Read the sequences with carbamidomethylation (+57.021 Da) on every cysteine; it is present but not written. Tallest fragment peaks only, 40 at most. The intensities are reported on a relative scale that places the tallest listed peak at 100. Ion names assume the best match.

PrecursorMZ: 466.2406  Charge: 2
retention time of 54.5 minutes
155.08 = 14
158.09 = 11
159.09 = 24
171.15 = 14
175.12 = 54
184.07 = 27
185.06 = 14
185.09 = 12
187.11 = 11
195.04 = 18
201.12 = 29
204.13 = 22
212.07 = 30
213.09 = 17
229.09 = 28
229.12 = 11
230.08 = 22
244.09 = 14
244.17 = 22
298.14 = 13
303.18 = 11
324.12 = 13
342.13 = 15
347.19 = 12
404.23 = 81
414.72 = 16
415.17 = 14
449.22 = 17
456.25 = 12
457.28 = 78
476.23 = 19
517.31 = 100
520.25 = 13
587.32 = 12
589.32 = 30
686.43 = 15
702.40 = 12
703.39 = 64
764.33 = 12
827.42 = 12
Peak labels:
mz,ion
158.09,y1-NH3
159.09,imm(W)
175.12,y1
212.07,b2-NH3
229.09,b2
303.18,y2
404.23,y3
415.17,b3
517.31,y4
703.39,y5
Sequence: NNWITQR (confidence 99%)
Modifications: none
Molecular formula: C40H62N14O12
Precursor error: -0.6 ppm
Cleavages seen: 5 of 6
Residues the ladder does not order: none

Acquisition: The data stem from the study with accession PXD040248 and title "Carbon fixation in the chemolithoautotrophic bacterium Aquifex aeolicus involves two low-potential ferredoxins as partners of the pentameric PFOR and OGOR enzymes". The biological source of the sample is Aquifex aeolicus. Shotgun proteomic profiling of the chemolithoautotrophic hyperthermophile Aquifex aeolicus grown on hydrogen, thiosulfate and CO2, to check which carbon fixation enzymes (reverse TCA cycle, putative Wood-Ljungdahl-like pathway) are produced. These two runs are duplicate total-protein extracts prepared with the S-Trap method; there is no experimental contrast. Experimental condition: strain: VF5; material: cells; medium: SME mineral medium with thiosulfate under H2/CO2; time: late exponential phase; extract: total protein extract (5% SDS), S-Trap digestion. Peptides were produced with trypsin as the protease. Peptides were fragmented with HCD and the spectra were recorded on Q Exactive.